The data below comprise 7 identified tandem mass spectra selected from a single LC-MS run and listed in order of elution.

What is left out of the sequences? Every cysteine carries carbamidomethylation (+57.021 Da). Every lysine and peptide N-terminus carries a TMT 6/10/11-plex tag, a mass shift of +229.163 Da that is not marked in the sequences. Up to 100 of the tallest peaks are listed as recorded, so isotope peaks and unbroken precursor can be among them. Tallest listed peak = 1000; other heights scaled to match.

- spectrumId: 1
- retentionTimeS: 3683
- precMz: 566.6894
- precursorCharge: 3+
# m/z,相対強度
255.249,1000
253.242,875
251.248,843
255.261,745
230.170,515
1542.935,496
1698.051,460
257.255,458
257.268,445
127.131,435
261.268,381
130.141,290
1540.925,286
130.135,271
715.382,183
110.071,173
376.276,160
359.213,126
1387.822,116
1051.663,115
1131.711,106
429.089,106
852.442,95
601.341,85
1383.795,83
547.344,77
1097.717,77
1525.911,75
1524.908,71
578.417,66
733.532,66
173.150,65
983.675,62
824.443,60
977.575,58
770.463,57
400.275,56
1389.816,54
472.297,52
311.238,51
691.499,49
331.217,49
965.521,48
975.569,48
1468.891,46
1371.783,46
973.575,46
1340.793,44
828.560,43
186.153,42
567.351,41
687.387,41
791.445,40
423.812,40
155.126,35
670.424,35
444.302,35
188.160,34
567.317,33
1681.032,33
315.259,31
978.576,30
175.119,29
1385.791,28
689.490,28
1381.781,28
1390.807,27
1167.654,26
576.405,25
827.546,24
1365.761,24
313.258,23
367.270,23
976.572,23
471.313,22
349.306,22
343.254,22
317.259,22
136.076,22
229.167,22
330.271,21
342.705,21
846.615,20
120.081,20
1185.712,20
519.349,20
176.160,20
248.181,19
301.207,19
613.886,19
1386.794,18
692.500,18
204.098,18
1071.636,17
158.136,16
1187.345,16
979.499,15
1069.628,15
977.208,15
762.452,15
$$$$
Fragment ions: 110.071 imm. H | 127.131 tag reporter | 130.135 tag reporter | 130.141 tag reporter | 230.170 tag ion | 331.217 a1 | 359.213 b1 | 367.270 y2 2+ | 376.276 y1 | 423.812 y3 2+ | 444.302 a2 | 472.297 b2 | 601.341 b3 | 613.886 y6 2+ | 670.424 y7 2+ | 687.387 a4 | 715.382 b4 | 733.532 y2 | 824.443 a5 | 846.615 y3 | 852.442 b5 | 965.521 b6 | 983.675 y4 | 1097.717 y5 | 1698.051 prec
Peptide call: EIENHLKK, 0.90
Monoisotopic mass: 1697.0444 Da
Cleavages seen: 7 of 7
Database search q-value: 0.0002
Protein match: Sterol carrier protein 2 (A0A3Q2CYW3)
Protein positions: 430-437
Order taken from the database: none

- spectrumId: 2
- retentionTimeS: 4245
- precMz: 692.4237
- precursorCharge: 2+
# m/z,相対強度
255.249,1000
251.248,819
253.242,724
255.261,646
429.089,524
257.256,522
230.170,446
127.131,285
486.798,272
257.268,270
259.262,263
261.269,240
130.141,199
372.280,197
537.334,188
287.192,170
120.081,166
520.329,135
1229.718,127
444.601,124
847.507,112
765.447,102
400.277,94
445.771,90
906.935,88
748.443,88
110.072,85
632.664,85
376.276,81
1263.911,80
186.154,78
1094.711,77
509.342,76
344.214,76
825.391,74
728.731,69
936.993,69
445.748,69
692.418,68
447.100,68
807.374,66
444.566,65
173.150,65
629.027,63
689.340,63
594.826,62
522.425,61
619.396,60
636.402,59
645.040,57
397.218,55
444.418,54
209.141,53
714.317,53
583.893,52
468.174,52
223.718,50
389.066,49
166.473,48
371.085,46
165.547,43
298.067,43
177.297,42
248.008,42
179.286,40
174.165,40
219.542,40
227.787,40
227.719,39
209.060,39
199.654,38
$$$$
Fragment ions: 110.072 imm. H | 127.131 tag reporter | 130.141 tag reporter | 230.170 tag ion | 287.192 b1 | 372.280 a2 | 376.276 y1 | 400.277 b2 | 509.342 a3 | 520.329 y3 | 537.334 b3 | 619.396 y4 | 636.402 b4 | 692.418 prec 2+ | 748.443 y5 | 765.447 b5 | 847.507 y6
Peptide call: GIHVEVSGK, 0.90
Monoisotopic mass: 1382.8287 Da
Cleavages seen: 7 of 8
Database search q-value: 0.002
Protein match: Electron transfer flavoprotein subunit beta (A0A3Q2DAM2)
Protein positions: 85-93
Order taken from the database: S7-G8

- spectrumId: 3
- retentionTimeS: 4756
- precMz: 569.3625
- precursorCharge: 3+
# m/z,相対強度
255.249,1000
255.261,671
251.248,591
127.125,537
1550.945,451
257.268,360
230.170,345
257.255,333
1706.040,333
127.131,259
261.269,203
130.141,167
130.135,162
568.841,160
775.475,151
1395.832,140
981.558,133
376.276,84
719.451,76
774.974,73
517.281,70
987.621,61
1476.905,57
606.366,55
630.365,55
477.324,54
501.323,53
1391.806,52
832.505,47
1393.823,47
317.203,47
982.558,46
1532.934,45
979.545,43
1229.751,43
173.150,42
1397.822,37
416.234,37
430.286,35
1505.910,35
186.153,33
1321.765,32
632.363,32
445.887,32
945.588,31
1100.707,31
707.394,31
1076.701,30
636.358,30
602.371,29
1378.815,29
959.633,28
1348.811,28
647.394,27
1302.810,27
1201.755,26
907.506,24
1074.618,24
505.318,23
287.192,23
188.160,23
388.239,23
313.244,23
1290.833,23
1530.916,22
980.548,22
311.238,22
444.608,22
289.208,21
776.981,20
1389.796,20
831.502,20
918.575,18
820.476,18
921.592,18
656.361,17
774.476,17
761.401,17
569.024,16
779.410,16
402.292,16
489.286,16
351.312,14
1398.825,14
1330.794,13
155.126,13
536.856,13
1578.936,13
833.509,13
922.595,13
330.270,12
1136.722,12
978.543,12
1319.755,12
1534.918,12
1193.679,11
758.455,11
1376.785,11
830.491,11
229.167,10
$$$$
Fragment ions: 127.125 tag reporter | 127.131 tag reporter | 130.135 tag reporter | 130.141 tag reporter | 230.170 tag ion | 287.192 b1 | 376.276 y1 | 388.239 a2 | 416.234 b2 | 477.324 y2 | 489.286 a3 | 517.281 b3 | 602.371 a4 | 606.366 y3 | 630.365 b4 | 719.451 y4 | 959.633 a5 | 987.621 b5 | 1076.701 y5 | 1100.707 b6 | 1201.755 a7 | 1229.751 b7 | 1290.833 y7 | 1302.810 a8 | 1330.794 b8
Peptide call: GETIKLETK, 0.90
Monoisotopic mass: 1705.0594 Da
Cleavages seen: 8 of 8
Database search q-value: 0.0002
Protein match: ATP synthase peripheral stalk subunit OSCP, mitochondrial (A0A3Q2D994)
Protein positions: 165-173
Order taken from the database: none

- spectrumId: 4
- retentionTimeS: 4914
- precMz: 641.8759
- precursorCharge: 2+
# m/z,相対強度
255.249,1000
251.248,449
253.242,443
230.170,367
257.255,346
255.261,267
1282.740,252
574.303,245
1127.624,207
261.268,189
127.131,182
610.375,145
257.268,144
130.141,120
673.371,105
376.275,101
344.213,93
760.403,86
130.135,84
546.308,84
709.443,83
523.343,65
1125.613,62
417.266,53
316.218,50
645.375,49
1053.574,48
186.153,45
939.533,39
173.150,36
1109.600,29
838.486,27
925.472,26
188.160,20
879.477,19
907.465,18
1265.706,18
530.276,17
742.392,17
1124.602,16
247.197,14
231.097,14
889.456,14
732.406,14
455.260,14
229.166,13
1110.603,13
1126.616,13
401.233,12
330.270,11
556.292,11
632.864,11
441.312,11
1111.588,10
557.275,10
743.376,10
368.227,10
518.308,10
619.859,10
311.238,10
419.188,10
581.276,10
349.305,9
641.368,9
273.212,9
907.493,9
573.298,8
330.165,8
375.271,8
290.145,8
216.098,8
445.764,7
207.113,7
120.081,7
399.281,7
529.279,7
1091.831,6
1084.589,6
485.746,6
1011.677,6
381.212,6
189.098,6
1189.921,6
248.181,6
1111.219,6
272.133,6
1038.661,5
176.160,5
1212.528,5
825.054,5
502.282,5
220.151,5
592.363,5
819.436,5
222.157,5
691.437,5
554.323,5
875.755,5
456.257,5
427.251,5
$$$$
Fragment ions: 120.081 imm. F | 127.131 tag reporter | 130.135 tag reporter | 130.141 tag reporter | 230.170 tag ion | 316.218 a1 | 330.165 internal TEV | 344.213 b1 | 376.275 y1 | 417.266 a2 | 427.251 b2-H2O | 523.343 y2 | 546.308 a3 | 556.292 b3-H2O | 557.275 b3-NH3 | 574.303 b3 | 592.363 y3-H2O | 610.375 y3 | 632.864 prec-H2O 2+ | 645.375 a4 | 673.371 b4 | 691.437 y4-H2O | 709.443 y4 | 732.406 a5 | 742.392 b5-H2O | 743.376 b5-NH3 | 760.403 b5 | 838.486 y5 | 879.477 a6 | 889.456 b6-H2O | 907.465 b6 | 939.533 y6 | 1282.740 prec
Peptide call: NTEVSFK, 0.99
Monoisotopic mass: 1281.7334 Da
Cleavages seen: 6 of 6
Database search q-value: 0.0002
Protein match: Cellular retinoic acid-binding protein 1 (A0A3Q2CK43)
Protein positions: 105-111
Order taken from the database: none

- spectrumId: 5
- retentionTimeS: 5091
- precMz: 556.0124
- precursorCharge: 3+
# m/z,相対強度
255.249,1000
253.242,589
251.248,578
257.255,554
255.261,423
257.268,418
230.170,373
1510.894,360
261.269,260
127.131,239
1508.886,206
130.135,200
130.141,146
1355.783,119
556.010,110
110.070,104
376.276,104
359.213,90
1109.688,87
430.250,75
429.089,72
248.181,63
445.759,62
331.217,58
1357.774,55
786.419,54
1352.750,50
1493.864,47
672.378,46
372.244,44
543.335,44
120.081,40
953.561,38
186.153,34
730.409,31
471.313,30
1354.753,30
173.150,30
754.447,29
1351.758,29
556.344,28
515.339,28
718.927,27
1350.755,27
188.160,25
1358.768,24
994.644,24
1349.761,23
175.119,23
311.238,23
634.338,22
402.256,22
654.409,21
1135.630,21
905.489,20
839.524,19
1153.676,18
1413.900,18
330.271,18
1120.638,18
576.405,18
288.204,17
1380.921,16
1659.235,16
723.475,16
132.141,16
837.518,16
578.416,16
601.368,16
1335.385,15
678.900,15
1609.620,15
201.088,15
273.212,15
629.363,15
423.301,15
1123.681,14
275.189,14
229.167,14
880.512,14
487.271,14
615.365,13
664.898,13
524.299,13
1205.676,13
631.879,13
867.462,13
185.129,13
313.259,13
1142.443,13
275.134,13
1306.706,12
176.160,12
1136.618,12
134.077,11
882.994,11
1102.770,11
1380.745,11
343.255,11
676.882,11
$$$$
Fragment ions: 120.081 imm. F | 127.131 tag reporter | 130.135 tag reporter | 130.141 tag reporter | 230.170 tag ion | 331.217 a1 | 359.213 b1 | 376.276 y1 | 402.256 a2 | 430.250 b2 | 515.339 a3 | 543.335 b3 | 556.010 prec 3+ | 556.344 prec 3+ iso1 | 654.409 y7 2+ | 672.378 b4 | 786.419 b5 | 994.644 y4 | 1123.681 y5
Peptide call: EAIENFKK, 0.90
Monoisotopic mass: 1665.0070 Da
Cleavages seen: 6 of 7
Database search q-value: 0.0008
Order taken from the database: F6-K7

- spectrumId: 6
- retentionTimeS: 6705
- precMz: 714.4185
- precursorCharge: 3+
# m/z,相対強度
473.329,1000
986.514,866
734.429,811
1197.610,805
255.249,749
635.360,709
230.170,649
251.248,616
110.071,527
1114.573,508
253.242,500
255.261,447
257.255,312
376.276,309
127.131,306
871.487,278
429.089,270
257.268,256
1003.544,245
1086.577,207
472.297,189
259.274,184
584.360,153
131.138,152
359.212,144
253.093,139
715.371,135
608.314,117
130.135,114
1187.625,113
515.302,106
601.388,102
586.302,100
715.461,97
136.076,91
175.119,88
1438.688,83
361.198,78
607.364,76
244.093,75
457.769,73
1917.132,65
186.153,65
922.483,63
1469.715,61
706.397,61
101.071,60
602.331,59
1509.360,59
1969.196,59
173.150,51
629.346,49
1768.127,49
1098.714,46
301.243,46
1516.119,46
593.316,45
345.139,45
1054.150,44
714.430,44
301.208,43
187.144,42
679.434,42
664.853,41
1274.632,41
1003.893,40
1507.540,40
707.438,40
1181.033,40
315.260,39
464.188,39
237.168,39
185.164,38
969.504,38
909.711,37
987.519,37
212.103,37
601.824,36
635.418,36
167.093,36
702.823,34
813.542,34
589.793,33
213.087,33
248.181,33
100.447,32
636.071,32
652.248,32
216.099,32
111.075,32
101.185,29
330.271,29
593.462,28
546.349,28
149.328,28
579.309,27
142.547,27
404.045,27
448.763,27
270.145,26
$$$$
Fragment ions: 101.071 imm. Q | 110.071 imm. H | 111.075 imm. H iso1 | 127.131 tag reporter | 130.135 tag reporter | 131.138 tag reporter | 136.076 imm. Y | 216.099 internal DQ-CO | 230.170 tag ion | 237.168 y2 2+ | 244.093 internal DQ | 253.093 internal HD | 345.139 internal DQT | 359.212 b1 | 376.276 y1 | 472.297 b2 | 473.329 y2 | 584.360 y3-NH3 | 601.388 y3 | 607.364 a3 | 608.314 b8 2+ | 635.360 b3 | 664.853 b9 2+ | 734.429 b4 | 813.542 y5 | 871.487 b5 | 986.514 b6 | 987.519 b6 iso1 | 1086.577 a7 | 1114.573 b7 | 1197.610 b8-H2O
Peptide call: ELYVHDQTLVLQPK, 0.99
Monoisotopic mass: 2140.2298 Da
Cleavages seen: 12 of 13
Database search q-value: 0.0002
Order taken from the database: V10-L11

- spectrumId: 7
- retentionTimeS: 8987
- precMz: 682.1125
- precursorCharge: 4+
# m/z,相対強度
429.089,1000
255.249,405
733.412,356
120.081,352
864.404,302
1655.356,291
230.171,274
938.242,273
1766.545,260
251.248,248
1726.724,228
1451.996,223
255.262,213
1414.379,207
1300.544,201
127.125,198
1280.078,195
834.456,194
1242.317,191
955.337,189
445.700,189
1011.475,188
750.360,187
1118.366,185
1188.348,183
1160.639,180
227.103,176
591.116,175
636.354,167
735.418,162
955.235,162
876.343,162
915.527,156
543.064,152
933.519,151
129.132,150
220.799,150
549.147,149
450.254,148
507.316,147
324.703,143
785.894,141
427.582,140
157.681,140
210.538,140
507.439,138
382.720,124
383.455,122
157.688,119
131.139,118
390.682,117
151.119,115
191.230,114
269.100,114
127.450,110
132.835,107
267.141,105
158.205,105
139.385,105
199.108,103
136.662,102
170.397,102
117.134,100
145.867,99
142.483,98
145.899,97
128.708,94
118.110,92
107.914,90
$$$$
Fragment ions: 120.081 imm. F | 127.125 tag reporter | 129.132 tag reporter | 131.139 tag reporter | 230.171 tag ion | 450.254 b2 | 507.316 y2 | 636.354 y3 | 733.412 y4 | 750.360 b5 | 834.456 y5 | 864.404 b6 | 915.527 y6-H2O | 933.519 y6 | 1011.475 b7
Peptide call: GYENGNFVGPTIISNVTPEMK, 0.90
Monoisotopic mass: 2724.4198 Da
Cleavages seen: 9 of 20
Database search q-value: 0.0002
Protein match: Methylmalonate-semialdehyde/malonate-semialdehyde dehydrogenase [acylating], mitochondrial (A0A3Q2EJU0)
Protein positions: 383-403
Order taken from the database: G1-Y2, E3-G5, V8-N15, M20-K21

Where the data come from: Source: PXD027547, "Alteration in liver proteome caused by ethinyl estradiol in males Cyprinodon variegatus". Sample organism: Cyprinodon variegatus. The study asks how the synthetic estrogen ethinyl estradiol changes the liver proteome of adult male sheepshead minnow. Fish were exposed to 100 ng/L ethinyl estradiol or a DMSO solvent control for 7 days. Five pools per treatment, each of three fish, were labelled in one TMT10-plex set and split into 8 fractions. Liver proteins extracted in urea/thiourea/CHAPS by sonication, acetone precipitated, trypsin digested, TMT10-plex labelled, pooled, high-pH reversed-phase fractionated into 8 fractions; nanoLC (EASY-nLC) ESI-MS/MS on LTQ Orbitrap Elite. Sample conditions: run type: fraction series; material: liver; sex: male; TMT mix: 5 ethinyl estradiol 100 ng/L pools and 5 solvent control (DMSO) pools; time: 7 days exposure. Protease for the digest: trypsin. The instrument in this experiment was LTQ Orbitrap Elite.